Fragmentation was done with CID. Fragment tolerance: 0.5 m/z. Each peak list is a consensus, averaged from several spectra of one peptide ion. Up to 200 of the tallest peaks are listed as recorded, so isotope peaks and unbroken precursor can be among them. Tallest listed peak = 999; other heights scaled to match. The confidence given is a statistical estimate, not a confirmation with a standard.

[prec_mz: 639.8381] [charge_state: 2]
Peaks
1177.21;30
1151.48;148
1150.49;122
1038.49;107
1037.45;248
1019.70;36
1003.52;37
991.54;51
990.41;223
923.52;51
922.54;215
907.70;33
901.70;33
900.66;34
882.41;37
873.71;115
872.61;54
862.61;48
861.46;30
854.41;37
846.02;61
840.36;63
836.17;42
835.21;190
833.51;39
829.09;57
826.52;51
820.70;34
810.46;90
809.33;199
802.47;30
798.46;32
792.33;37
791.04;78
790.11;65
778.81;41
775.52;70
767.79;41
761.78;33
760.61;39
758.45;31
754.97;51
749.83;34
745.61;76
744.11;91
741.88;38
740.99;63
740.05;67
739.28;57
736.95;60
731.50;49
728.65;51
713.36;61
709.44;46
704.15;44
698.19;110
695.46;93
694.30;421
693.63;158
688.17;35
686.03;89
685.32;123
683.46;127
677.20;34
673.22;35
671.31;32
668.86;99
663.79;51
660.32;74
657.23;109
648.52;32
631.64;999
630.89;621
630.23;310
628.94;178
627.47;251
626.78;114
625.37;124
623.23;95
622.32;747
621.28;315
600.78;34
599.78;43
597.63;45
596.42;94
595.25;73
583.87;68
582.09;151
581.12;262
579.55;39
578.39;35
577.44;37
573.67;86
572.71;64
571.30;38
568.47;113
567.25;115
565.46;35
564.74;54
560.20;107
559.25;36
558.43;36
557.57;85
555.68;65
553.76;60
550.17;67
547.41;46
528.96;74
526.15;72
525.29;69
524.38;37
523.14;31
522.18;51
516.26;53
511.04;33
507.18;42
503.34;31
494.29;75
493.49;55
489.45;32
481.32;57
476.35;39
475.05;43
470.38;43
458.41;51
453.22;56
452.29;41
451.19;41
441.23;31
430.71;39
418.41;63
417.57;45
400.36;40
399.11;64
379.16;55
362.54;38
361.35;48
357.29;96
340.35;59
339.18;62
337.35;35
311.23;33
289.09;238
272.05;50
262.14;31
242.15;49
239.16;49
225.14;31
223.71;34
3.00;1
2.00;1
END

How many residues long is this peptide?
10 residues long.

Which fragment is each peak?
289.09 y2, 581.12 y4, 694.30 y5, 809.33 y6, 922.54 y7, 1037.45 y8, 1150.49 y9, 242.15 b2, 357.29 b3, 861.46 b7, 990.41 b8, 272.05 y2-NH3, 792.33 y6-NH3, 225.14 b2-NH3, 339.18 b3-H2O, 453.22 b4-NH3, 567.25 b5-H2O, 630.89 prec-H2O^2+, 631.64 prec-NH3^2+, 695.46 y5 13C, 810.46 y6 13C, 923.52 y7 13C, 991.54 b8 13C, 1038.49 y8 13C

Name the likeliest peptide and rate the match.
KLDLDLYENR (0.99)

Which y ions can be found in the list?
y2, y4, y5, y6, y7, y8 and y9.